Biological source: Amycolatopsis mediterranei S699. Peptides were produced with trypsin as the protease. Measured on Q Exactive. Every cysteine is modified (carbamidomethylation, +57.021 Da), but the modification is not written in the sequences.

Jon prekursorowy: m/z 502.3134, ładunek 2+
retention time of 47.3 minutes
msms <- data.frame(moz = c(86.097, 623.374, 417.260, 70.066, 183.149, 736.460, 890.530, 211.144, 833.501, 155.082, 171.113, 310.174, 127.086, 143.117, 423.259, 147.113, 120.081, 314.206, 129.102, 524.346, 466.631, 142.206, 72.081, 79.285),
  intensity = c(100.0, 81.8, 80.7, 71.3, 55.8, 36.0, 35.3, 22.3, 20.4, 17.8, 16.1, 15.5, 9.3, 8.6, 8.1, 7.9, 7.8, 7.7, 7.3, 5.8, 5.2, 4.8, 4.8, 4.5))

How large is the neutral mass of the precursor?
Result 1002.612 Da; calc: (m/z − 1.00728) × 2.

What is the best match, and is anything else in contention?
LGPISLLYK - 99%

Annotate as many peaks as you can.
70.066 -> P immonium, 86.097 -> L/I immonium, 127.086 -> internal-GP-CO, 129.102 -> y1-H2O, 143.117 -> a2, 147.113 -> y1, 155.082 -> internal-GP, 171.113 -> b2, 183.149 -> internal-PI-CO, 211.144 -> internal-PI, 310.174 -> y2, 314.206 -> internal-ISL, 417.260 -> y7^2, 423.259 -> y3, 524.346 -> internal-PISLL, 623.374 -> y5, 736.460 -> y6, 833.501 -> y7, 890.530 -> y8